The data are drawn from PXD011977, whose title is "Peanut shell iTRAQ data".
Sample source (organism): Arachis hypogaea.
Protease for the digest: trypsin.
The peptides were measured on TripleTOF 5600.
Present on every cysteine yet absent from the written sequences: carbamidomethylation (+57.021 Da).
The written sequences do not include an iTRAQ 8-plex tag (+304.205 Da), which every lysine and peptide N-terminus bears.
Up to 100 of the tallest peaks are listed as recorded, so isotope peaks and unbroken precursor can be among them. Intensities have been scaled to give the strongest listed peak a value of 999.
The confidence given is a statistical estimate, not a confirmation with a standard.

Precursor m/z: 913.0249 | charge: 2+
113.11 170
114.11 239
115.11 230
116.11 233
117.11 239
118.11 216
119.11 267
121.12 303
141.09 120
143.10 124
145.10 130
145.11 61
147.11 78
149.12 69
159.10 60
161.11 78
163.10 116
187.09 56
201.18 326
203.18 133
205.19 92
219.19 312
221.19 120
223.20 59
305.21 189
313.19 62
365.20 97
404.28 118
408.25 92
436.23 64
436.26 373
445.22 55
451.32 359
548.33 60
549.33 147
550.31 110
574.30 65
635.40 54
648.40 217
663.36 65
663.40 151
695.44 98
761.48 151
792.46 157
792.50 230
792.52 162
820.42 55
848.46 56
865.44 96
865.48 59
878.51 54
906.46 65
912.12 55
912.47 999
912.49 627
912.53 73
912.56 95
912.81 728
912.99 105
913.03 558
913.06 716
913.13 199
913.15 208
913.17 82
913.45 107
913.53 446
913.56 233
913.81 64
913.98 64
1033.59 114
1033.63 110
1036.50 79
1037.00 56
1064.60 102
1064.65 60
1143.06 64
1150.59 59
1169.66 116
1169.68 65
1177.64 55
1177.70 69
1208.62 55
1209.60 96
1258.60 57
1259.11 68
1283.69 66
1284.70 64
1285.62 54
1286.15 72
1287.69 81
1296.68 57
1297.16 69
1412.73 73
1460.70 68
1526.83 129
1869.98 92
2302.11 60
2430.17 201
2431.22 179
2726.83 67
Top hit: MLVIGSQPPFK [99%]
Monoisotopic mass: 1824.0793 Da; Precursor mass error: -24.1 ppm; Matched intensity: 25%
Explained peaks:
y1+: 451.32
y3+: 695.44
y4+: 792.50
y7+: 1064.60
y8+: 1177.70
b1+: 436.26
b2+: 549.33
b3+: 648.40
b4+: 761.48
b7+: 1033.59
a1+: 408.25
reporter ion: 113.11
reporter ion: 114.11
reporter ion: 115.11
reporter ion: 116.11
reporter ion: 117.11
reporter ion: 118.11
reporter ion: 119.11
reporter ion: 121.12
Another precursor seems to contribute: MNLSDEVDLEDYVSRPDK (3+), giving y3+ 663.40, b5+ 865.44, y8+ 1283.69, y9+ 1412.73